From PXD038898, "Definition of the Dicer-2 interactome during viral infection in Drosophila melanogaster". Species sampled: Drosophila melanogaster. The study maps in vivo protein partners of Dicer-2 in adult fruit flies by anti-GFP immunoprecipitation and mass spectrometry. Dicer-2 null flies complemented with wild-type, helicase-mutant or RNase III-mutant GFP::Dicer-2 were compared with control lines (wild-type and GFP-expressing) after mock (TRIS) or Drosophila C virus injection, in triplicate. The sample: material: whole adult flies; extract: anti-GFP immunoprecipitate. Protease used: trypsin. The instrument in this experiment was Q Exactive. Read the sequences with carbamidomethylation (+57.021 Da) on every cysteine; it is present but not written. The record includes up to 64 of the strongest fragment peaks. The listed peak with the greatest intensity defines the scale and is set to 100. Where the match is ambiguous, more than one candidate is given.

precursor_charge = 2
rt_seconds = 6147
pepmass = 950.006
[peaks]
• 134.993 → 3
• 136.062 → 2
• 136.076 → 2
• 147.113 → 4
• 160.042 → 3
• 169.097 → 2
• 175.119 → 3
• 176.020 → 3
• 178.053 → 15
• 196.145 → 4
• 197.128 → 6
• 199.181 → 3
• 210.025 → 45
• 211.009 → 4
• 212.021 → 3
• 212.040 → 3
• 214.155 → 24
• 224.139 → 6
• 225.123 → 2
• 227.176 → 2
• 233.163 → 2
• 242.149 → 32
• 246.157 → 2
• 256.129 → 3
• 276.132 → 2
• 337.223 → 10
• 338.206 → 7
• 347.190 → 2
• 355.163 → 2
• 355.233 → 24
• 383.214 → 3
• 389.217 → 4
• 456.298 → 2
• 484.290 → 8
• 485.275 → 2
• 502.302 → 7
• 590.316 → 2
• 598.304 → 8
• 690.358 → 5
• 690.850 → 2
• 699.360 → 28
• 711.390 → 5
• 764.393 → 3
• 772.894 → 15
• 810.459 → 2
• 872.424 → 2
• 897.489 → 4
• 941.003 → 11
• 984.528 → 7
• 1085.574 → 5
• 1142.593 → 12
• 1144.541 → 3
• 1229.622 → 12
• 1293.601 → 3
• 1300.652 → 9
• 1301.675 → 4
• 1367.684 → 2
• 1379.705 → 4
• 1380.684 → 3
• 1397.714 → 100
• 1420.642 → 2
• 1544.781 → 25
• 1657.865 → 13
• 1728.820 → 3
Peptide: QIIFPASGTSSVLSQHAR [0.99]
Chemical formula: C83H135N25O26
Backbone bonds with an ion: 15 of 17
Neutral mass: 1897.997 Da
Order not shown by the fragments: Q1-I2, S14-Q15
Identified fragments:
internal PA: 169.10
y1: 175.12
internal II-CO: 199.18
a2: 214.16
b2-H2O: 224.14
b2-NH3: 225.12
internal II: 227.18
b2: 242.15
y2: 246.16
internal PAS: 256.13
b3-H2O: 337.22
b3-NH3: 338.21
b3: 355.23
y3: 383.21
b4-H2O: 484.29
b4-NH3: 485.28
b4: 502.30
y5: 598.30
y14-H2O^2: 690.36
y14-NH3^2: 690.85
y14^2: 699.36
y6: 711.39
y15^2: 772.89
y7: 810.46
y8: 897.49
prec-H2O^2: 941.00
y9: 984.53
y10: 1085.57
y11: 1142.59
y12: 1229.62
y13: 1300.65
y14-H2O: 1379.71
y14-NH3: 1380.68
y14: 1397.71
y15: 1544.78
y16: 1657.87